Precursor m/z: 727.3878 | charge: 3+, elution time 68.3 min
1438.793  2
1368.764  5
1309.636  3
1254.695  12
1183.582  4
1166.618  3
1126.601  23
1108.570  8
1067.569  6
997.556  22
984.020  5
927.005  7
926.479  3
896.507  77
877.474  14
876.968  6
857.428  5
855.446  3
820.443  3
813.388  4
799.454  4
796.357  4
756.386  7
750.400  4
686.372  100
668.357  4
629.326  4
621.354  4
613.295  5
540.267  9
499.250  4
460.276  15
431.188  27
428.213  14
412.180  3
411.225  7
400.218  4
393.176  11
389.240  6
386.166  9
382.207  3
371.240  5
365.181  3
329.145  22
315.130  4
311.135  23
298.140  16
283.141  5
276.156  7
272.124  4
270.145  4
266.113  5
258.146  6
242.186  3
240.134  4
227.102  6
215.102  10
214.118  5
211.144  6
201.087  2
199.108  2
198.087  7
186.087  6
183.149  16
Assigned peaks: y2 = 276.156, y3 = 389.240, y4 = 460.276, y6 = 686.372, y7 = 799.454, y8 = 896.507, y9 = 997.556, y10 = 1126.601, y11 = 1254.695, y16(2+) = 876.968, b2 = 215.102, b3 = 329.145, b4 = 428.213, b6 = 613.295, b11 = 1183.582, y2-H2O = 258.146, y6-H2O = 668.357, b3-H2O = 311.135, b8-NH3 = 796.357, a4 = 400.218, int(PI-CO) = 183.149, int(NA) = 186.087, int(TP) = 199.108, int(AE) = 201.087, int(PI) = 211.144, int(NV) = 214.118, int(PE) = 227.102, int(LK) = 242.186, int(AEA) = 272.124, int(PEA) = 298.140, int(NAE) = 315.130, int(NAEA) = 386.166, int(IPEA) = 411.225, int(PEALE) = 540.267
Best hit: (ac)-ATNVNAEALKETPIPEALEK
Conf.: 99%
Mods: acetylation on the N-terminus; Formula: C95H158N24O34; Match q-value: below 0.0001; Organism: Sordaria macrospora; Neutral mass: 2179.142 Da; Residues whose order the peaks leave open: A1-T2, N5-A6, E7-L9, P15-E16, E19-K20

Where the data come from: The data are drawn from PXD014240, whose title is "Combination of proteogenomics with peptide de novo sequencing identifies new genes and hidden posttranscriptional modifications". This one is from Sordaria macrospora. Sample details: strain: R19027 (wild type); genotype: wild type; genome: PRJNA391581; material: mycelium; time: 7 days; medium: BMM liquid medium; method: trypsin digestion, pH 8. The sample was digested using trypsin.